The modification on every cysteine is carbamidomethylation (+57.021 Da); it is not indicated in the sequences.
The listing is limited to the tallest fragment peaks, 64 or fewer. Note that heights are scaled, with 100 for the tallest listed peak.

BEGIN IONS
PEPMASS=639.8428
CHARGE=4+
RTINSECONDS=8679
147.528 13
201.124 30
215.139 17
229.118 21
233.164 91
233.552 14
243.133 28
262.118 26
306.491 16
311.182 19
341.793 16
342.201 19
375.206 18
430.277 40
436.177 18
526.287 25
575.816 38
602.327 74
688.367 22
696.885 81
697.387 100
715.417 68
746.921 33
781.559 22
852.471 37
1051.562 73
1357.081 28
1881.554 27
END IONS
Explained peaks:
697.387: y13++ isotope
233.164: a2
696.885: y13++
602.327: y6
1051.562: y10
715.417: y7
430.277: y4
575.816: y11++
852.471: y8
201.124: int(IS)
243.133: int(LE)
262.118: int(FN)
526.287: y10++
688.367: y13-NH3++
229.118: int(VE)
342.201: int(VLE)
375.206: int(FNL)
215.139: int(LE-CO)
Best match: FISDVEFNLVLEVAQHLGDGVVR, very likely, 90%
Elemental formula: C116H182N30O35
Error: +1.4 ppm
Cleavages seen: 7 of 22
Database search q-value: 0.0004
From protein: ATP synthase subunit beta (atpD, Q6MGM7)
Location: 36-58
Residues the ladder does not order: F1-V10, L11-E12, A14-Q15, G18-D19, G20-R23

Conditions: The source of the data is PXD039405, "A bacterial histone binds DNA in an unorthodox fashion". Conditions of this sample: organism: Bdellovibrio bacteriovorus; material: cells; extract: whole cell extract; method: Q Exactive, HCD, 120 min gradient. Cleavage enzyme: trypsin. Fragment ions were generated by HCD.